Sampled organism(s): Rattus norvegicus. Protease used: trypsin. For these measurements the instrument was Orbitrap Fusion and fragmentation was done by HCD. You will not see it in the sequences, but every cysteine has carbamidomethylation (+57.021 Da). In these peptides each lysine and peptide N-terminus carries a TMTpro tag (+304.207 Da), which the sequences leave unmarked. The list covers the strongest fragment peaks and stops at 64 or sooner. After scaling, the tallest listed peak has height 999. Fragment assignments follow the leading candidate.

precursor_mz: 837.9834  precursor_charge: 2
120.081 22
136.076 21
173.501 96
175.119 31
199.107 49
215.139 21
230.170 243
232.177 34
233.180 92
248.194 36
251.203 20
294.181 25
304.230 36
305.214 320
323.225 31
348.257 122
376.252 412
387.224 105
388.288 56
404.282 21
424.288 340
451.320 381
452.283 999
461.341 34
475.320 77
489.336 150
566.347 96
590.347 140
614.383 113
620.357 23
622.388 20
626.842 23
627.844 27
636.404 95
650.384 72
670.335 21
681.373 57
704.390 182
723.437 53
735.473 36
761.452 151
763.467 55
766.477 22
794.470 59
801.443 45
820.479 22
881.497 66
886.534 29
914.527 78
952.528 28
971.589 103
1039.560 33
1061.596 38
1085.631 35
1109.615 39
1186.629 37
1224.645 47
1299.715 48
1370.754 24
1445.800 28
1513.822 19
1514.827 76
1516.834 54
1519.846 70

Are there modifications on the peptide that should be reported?
None.

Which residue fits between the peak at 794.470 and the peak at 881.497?
The gap amounts to 87.027; the matching residue is serine (S) at residue mass 87.032.

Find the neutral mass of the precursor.
M = (m/z − 1.00728) × 2 = 1673.952 Da.

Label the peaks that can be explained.
* 120.081 = imm(F)
* 305.214 = cleaved tag
* 348.257 = a1
* 376.252 = b1
* 451.320 = y1
* 461.341 = a2
* 489.336 = b2
* 566.347 = y2
* 636.404 = b3
* 681.373 = y3
* 723.437 = b4
* 766.477 = a5
* 794.470 = b5
* 881.497 = b6
* 952.528 = y6
* 1039.560 = y7
* 1109.615 = b8
* 1186.629 = y8
* 1224.645 = b9
* 1299.715 = y9

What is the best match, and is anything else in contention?
AIFSASIDDK
Posterior probability: 99%